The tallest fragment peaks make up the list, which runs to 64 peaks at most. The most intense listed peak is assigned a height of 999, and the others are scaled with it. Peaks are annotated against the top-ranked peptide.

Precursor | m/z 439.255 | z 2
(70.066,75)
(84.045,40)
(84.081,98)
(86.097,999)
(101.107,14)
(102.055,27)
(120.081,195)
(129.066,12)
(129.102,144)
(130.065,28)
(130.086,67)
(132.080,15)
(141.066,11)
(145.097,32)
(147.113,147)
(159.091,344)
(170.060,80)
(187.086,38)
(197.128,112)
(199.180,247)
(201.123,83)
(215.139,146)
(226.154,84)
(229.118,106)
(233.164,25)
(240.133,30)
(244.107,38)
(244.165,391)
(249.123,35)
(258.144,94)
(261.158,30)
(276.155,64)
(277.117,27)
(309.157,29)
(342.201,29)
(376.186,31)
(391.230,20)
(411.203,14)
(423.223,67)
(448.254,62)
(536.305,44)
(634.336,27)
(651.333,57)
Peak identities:
m/z 147.113: y1 +K
m/z 276.155: y2 +E
m/z 423.223: y3 +F
m/z 536.305: y4 +L
m/z 651.333: y5 +D
m/z 342.201: b3 +LID
m/z 129.102: y1-H2O
m/z 130.086: y1-NH3
m/z 258.144: y2-H2O
m/z 199.180: a2
m/z 201.123: ID-CO internal
m/z 229.118: ID internal
m/z 233.164: LF-CO internal
m/z 249.123: FE-CO internal
m/z 261.158: LF internal
m/z 277.117: FE internal
m/z 376.186: DLF internal
m/z 84.045: Imm-E-H2O
m/z 84.081: Imm-K-NH3
m/z 86.097: Imm-L/I
m/z 101.107: Imm-K
m/z 102.055: Imm-E
m/z 120.081: Imm-F
Interpretation: LIDLFEK
ID confidence: 0.80
Other candidates: IIDIFEK (0.20)

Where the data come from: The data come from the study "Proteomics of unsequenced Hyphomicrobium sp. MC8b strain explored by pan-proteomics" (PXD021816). Organism of origin: Hyphomicrobium sp. MC8b. Sample details: strain: MC8b; material: cells; medium: mineral minimal medium; time: exponential phase; genome: PRJEB40967. The digesting enzyme was trypsin. The spectra were recorded on Q Exactive HF.